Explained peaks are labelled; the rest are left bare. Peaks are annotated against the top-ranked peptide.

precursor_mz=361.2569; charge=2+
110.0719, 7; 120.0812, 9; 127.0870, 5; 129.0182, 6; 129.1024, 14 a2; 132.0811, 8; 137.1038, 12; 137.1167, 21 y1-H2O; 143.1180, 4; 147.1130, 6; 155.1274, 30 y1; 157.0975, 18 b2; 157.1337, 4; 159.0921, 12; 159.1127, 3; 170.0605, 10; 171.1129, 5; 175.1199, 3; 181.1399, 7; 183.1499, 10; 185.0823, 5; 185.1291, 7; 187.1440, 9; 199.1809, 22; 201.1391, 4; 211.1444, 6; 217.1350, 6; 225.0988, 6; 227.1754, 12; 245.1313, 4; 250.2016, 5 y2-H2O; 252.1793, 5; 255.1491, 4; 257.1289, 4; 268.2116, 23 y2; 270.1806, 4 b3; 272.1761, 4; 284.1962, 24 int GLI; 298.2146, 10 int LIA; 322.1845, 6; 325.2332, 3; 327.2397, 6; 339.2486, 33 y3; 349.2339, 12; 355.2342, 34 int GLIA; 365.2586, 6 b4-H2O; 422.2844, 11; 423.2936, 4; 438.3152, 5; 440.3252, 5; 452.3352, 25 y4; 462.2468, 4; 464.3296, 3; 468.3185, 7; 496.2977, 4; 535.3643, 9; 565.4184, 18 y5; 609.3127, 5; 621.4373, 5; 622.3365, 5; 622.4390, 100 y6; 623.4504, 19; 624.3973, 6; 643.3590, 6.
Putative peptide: VGLIALK[Label:13C(6)15N(2)]
Probability correct: 0.99
PTMs: a heavy SILAC label on K7
Elemental formula: C28[13C]6H64N6[15N]2O8
Calculated monoisotopic mass: 720.4989 Da
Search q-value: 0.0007
Order not fixed by the main ion series: none

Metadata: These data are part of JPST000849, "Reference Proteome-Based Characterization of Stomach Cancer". In terms of species, the sample is from Homo sapiens. Sample conditions: strain: SNU-1; material: cells; health: stomach cancer; fraction: fraction 7. The digest was prepared with trypsin. Data were collected with HCD fragmentation on Q Exactive.